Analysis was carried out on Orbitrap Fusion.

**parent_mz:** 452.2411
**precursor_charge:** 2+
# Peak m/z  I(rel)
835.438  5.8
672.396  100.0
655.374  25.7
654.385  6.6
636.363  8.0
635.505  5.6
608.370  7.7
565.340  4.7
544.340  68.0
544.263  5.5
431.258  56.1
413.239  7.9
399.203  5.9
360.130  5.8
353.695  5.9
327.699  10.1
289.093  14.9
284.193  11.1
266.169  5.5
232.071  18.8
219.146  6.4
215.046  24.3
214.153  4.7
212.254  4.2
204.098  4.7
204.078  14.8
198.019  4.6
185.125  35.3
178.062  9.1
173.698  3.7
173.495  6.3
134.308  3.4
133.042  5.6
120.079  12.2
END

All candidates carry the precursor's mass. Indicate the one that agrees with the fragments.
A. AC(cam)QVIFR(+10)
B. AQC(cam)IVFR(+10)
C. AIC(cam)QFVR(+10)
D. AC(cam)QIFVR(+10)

(D)
Matching b and y ions: 5 for A, 4 for B, 3 for C and 7 for D.

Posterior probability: 0.99
Peak identities:
* 672.396 = y5
* 544.340 = y4
* 431.258 = y3
* 185.125 = y1
* 655.374 = y5-17
* 232.071 = b2
* 289.093 = int C(cam)Q
* 204.078 = a2
* 120.079 = imm. F
* 284.193 = y2
* 360.130 = b3
* 133.042 = imm. C(cam)